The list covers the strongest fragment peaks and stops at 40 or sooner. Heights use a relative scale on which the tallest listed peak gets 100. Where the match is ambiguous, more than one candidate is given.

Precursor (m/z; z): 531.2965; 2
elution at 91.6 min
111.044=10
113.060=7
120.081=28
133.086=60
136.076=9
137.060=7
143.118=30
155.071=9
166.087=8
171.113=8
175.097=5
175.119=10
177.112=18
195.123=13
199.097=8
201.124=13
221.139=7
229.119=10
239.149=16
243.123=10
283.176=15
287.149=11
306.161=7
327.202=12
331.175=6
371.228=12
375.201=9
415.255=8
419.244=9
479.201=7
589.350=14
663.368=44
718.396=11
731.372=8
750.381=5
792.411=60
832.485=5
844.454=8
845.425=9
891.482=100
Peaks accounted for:
- 891.482: y7
- 792.411: y6
- 663.368: y5
- 143.118: a2
- 201.124: internal VE-CO
- 229.119: internal VE
- 175.119: y1
- 419.244: y3
- 171.113: b2
- 306.161: y2
Proposed sequence: AVVEMLIMR - 0.99
Modified residues: none | Calculated mass: 1060.5773 Da | Precursor mass error: +1.1 ppm | Bonds covered: 6 of 8 | From protein: Scaffold protein ILK (ILK, Q13418) | Organism: Homo sapiens

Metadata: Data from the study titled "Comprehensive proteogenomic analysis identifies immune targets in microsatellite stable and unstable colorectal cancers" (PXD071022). The biological material was derived from Homo sapiens. Sample conditions: material: primary tumor tissue (colon); clinical group: colorectal adenocarcinoma; extract: HLA class I peptides (W6/32 immunoprecipitation). Prep note: protease digestion skipped. Recorded on Orbitrap Ascend.